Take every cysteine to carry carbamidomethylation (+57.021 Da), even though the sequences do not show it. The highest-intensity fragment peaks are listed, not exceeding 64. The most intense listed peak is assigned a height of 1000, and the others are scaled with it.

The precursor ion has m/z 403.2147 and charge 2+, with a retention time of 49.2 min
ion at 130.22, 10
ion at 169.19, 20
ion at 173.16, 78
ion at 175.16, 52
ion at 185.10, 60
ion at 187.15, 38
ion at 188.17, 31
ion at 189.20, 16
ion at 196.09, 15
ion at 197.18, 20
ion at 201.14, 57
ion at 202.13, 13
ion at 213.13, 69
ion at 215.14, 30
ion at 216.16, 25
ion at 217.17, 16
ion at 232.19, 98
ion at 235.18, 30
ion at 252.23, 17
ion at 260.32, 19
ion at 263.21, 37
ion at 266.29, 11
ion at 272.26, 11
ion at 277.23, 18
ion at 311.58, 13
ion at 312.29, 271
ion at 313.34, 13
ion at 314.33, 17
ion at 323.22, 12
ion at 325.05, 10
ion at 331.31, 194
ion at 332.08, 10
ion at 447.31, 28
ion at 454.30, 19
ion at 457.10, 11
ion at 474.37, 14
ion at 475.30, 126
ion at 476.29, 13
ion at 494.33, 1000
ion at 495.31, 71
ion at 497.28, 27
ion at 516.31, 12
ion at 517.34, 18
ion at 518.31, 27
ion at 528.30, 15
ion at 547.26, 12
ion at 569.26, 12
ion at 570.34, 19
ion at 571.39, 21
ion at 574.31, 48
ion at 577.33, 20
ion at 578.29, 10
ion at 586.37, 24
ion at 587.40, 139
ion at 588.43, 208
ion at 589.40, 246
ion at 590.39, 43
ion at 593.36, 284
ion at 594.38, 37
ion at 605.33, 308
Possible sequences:
  DPVYVGR (99%)
PTMs: none | Calculated mass: 804.4130 Da | Bonds covered: 5 of 6 | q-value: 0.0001 | Protein: Aspartate-semialdehyde dehydrogenase (asd, A0A150WRQ3) | Protein positions: 291-297 | Taxon: Bdellovibrio bacteriovorus | Precursor neutral mass: 804.415 Da | Order not shown by the fragments: D1-P2
Assigned peaks: y1+ (175.16); a2+ (185.10); b2+ (213.13); y2-NH3+ (215.14); y2+ (232.19); b3+ (312.29); y3+ (331.31); a4+ (447.31); b4+ (475.30); y4+ (494.33); y4+ isotope (495.31); b5+ (574.31); y5+ (593.36); y5+ isotope (594.38)

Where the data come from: The digest was prepared with trypsin. Note that fragmentation was by CID. The fragment scans are low resolution (about ±0.5 m/z).